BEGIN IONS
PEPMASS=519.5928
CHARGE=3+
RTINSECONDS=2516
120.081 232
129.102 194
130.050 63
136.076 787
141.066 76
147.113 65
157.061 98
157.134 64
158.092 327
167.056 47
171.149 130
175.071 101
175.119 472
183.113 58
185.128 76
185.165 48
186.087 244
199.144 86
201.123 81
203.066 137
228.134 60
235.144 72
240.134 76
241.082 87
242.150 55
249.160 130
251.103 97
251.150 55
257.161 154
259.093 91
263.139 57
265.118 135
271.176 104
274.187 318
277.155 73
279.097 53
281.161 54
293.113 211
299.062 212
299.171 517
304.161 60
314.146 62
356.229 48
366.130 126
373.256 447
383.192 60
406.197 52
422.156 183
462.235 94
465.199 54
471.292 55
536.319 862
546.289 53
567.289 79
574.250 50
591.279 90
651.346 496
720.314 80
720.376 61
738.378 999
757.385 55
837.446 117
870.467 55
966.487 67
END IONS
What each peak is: y1 = 175.119, y2 = 274.187, y3 = 373.256, y4 = 536.319, y5 = 651.346, y6 = 738.378, y7 = 837.446, y8 = 966.487, b2 = 186.087, b3 = 299.171, b4 = 462.235, b5 = 591.279, b6 = 720.314, y2-NH3 = 257.161, y3-NH3 = 356.229, b3-H2O = 281.161, b5-NH3 = 574.250, a2 = 158.092, a3 = 271.176, int AL-CO = 157.134, int VV-CO = 171.149, int SD-CO = 175.071, int AL = 185.128, int VV = 199.144, int SD = 203.066, int YV-CO = 235.144, int EE-H2O = 241.082, int LY-CO = 249.160, int DY-CO = 251.103, int EE = 259.093, int YV = 263.139, int YE-CO = 265.118, int LY = 277.155, int DY = 279.097, int YE = 293.113, int SDY = 366.130, int LYE = 406.197, int YEE = 422.156, int VSDY = 465.199, imm. Y = 136.076
Leading candidate: NALYEEVSDYVVR - 0.99
Modified residues: none
Precursor mass error: +3.0 ppm
Bonds covered: 11 of 12
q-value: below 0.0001
Protein: Shikimate kinase (aroK, B6EM43)
Organism: Aliivibrio salmonicida
Precursor neutral mass: 1555.757 Da
Residues the ladder does not order: N1-A2

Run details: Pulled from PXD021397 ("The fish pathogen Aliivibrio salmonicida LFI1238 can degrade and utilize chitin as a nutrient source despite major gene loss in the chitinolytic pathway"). The sample originates from Aliivibrio salmonicida LFI1238. Sample conditions: strain: LFI1238; medium: minimal medium with 1% beta-chitin as sole carbon source; time: mid-exponential phase. Enzymatic digestion was performed using trypsin. Precursors were fragmented using HCD; instrument: Q Exactive.